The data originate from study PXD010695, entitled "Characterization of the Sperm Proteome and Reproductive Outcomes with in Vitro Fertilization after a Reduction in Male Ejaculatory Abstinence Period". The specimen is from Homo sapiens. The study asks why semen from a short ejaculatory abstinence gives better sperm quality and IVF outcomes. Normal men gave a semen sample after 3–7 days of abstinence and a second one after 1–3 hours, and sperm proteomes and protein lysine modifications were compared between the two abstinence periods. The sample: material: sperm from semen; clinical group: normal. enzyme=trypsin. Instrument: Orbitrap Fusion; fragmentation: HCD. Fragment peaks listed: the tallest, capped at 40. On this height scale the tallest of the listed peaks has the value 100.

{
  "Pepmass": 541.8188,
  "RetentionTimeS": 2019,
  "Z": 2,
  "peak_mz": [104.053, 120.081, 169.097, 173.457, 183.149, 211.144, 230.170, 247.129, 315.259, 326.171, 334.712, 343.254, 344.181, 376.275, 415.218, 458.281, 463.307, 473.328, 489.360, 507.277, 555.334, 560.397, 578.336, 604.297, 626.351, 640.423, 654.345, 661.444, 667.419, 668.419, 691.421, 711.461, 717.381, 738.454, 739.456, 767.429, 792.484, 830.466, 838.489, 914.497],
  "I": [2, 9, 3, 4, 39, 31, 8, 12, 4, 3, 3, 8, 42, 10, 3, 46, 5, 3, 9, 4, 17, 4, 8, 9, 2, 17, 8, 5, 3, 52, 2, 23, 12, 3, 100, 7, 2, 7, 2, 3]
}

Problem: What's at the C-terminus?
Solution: It is aspartate (D).

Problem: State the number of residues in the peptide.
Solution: Length: 8 residues.

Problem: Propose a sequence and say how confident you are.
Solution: (+229.16)-IDPLAPLD, probability 99%

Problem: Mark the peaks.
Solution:
| m/z | ion |
|---|---|
| 247.129 | y2+ |
| 344.181 | y3+ |
| 415.218 | y4+ |
| 343.254 | b1+ |
| 458.281 | b2+ |
| 555.334 | b3+ |
| 668.419 | b4+ |
| 739.456 | b5+ |
| 326.171 | y3-H2O+ |
| 315.259 | a1+ |
| 640.423 | a4+ |
| 711.461 | a5+ |
| 169.097 | AP internal |
| 183.149 | PL-CO internal |
| 211.144 | PL internal |
| 230.170 | whole tag |

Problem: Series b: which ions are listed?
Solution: b1, b2, b3, b4 and b5.

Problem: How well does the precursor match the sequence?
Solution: The m/z calculates to 541.8184, so the error is +0.8 ppm.